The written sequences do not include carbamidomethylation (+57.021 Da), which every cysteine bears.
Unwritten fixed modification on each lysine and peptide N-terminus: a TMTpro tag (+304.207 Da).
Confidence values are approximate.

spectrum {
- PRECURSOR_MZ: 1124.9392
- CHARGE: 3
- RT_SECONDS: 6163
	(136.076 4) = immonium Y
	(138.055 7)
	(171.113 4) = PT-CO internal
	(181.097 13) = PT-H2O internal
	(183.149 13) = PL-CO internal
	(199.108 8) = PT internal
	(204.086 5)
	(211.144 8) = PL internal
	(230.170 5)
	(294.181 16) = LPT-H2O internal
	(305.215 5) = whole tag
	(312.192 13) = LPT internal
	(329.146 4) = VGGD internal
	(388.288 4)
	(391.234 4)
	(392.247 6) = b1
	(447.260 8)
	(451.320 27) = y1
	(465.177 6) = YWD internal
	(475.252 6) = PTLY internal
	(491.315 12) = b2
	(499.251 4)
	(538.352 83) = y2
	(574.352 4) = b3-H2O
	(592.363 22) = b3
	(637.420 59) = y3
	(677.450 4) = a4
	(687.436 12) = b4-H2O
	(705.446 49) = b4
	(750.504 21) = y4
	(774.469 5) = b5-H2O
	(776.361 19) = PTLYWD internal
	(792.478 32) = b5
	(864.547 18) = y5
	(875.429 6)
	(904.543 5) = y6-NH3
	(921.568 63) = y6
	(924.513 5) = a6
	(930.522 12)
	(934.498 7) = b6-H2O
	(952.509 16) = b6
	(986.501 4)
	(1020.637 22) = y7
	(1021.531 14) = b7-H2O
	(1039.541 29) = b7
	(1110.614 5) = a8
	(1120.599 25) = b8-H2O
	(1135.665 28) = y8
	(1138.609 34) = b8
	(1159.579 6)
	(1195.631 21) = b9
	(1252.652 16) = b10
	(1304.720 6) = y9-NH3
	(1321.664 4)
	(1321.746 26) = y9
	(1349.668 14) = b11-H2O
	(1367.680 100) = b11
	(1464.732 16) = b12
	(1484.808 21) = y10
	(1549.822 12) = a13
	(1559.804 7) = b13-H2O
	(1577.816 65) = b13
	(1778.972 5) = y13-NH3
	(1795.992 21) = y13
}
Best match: SVTISCSVGGDPLPTLYWDVGNLVSK (0.99)
Modified residues: only the fixed ones | Molecular formula: C139[13C]14H244N32[15N]4O46S | Share of listed intensity explained: 94% | Precursor neutral mass: 3371.796 Da

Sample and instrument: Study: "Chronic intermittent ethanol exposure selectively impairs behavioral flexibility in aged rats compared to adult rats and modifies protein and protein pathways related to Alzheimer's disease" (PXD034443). The sample was obtained from Rattus norvegicus. Digestion: trypsin. The peptides were measured on Q Exactive HF.